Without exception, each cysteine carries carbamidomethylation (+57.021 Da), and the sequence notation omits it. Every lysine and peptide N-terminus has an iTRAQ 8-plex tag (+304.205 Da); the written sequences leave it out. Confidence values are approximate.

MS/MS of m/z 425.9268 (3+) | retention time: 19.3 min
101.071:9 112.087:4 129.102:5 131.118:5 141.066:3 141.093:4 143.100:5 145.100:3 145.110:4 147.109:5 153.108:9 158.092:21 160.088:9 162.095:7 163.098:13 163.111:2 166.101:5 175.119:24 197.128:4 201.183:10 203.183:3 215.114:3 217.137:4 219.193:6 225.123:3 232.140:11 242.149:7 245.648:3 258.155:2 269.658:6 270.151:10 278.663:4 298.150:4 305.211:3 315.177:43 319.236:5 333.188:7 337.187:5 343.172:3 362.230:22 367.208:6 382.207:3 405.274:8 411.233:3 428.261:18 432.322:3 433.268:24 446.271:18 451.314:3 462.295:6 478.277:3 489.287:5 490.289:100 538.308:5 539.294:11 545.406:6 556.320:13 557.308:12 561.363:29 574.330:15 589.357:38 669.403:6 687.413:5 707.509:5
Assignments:
m/z 490.289: b3+
m/z 315.177: y3-H2O+
m/z 589.357: b4+
m/z 561.363: a4+
m/z 175.119: y1+
m/z 433.268: b2+
m/z 362.230: b1+
m/z 158.092: y1-NH3+
m/z 446.271: y4+
m/z 428.261: y4-H2O+
m/z 574.330: y5+
m/z 556.320: y5-H2O+
m/z 557.308: y5-NH3+
m/z 232.140: y2+
m/z 101.071: Q immonium
m/z 405.274: a2+
m/z 242.149: internal IQ
m/z 333.188: y3+
m/z 669.403: y6-H2O+
m/z 462.295: a3+
m/z 687.413: y6+
m/z 112.087: R-NH3 immonium
m/z 278.663: y5-H2O++
m/z 305.211: cleaved tag
m/z 215.114: y2-NH3+
Match: GAGVIQLTGR (0.99)
Share of listed intensity explained: 69%
Bond coverage: 9 of 9
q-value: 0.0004
Protein: Chitinase (MAE_26300, B0JIF4)
Species: Microcystis aeruginosa
Precursor neutral mass: 1274.759 Da
Residues the ladder does not order: none

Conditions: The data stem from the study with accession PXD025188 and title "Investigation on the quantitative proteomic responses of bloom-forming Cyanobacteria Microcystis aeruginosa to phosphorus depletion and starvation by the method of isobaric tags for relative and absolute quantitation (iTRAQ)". The analysed material came from Microcystis aeruginosa. Recorded for this sample: strain: FACHB-905; material: cells; medium: BG-11 with varied phosphorus; time: 7 days; mixed conditions: phosphorus 5.4 mg/L (2 replicates), 0.054 mg/L (3 replicates), 0 mg/L (3 replicates); fraction: SCX fraction 5. Digestion enzyme: trypsin. Tandem mass spectra were obtained on Q Exactive HF by means of HCD fragmentation.